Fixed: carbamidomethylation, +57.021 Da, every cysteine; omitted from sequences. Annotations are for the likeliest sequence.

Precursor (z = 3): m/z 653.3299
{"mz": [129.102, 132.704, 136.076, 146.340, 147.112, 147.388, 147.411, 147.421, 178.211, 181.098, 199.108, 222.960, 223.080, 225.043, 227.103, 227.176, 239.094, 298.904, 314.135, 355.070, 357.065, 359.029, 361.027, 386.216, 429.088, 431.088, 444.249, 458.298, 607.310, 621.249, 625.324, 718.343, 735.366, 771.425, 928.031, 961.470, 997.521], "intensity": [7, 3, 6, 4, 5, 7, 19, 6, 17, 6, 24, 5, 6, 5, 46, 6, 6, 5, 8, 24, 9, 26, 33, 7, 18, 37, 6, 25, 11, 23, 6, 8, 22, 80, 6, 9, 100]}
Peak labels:
ion	m/z
y1	147.112
y4	458.298
y7	771.425
y7(2+)	386.216
y9	997.521
b4	444.249
b5	607.310
b6	735.366
b8	961.470
y1-H2O	129.102
b2-NH3	199.108
b6-NH3	718.343
int(PE)	227.103
int(PTD)	314.135
int(PTDPTL)	625.324
immonium Y	136.076
Top hit: SKVEYQPEPEPTDPTLK 90%
PTMs: none
Formula: C87H136N20O31
Theoretical neutral mass: 1956.9680 Da
Precursor mass error: -0.1 ppm
Explained intensity: 58%
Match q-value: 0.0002
From protein: DnaJ homolog subfamily C member 30-like (LOC113502813, A0A7E5WI02)
Taxon: Trichoplusia ni
Precursor neutral mass: 1956.968 Da
Order not fixed by the main ion series: S1-E4, P7-E8, P9-E10, P11-D13, P14-L16

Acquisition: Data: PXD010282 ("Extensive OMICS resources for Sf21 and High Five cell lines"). Species in the dataset: Spodoptera frugiperda and Trichoplusia ni. Conditions of this sample: strain: High Five; material: cells; extract: tryptic peptides, high pH reversed-phase prefractionated; method: MaxQuant Andromeda peak list, HCD FTMS. Digest: trypsin. The software merged each recognised isotope cluster into one peak at charge 1.